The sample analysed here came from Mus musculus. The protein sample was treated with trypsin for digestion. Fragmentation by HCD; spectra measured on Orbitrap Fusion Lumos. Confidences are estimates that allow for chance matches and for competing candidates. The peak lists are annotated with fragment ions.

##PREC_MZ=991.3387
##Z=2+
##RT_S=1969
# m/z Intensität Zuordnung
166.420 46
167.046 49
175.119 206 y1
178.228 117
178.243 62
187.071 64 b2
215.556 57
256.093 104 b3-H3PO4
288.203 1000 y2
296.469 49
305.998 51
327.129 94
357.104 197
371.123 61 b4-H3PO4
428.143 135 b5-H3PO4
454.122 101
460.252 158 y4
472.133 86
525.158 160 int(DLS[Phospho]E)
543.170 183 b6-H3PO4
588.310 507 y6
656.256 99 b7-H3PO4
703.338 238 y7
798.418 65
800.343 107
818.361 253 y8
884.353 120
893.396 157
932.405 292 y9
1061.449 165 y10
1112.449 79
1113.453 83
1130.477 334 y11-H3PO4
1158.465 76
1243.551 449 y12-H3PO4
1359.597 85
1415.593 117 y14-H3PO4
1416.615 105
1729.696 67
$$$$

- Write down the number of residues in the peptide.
  Residue count: 18.

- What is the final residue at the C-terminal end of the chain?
  R, that is, arginine.

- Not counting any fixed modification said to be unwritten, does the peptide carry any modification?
  Yes, the peptide is modified: phosphorylation on S3 and phosphorylation on S8.

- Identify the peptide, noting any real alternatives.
  #1 ADS[Phospho]DGDLS[Phospho]ENDDGAGDLR 99%

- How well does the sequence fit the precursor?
  m/z calculated: 991.3384. Resulting error: +0.3 ppm.

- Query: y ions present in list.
  y1, y2, y4, y6, y7, y8, y9 and y10.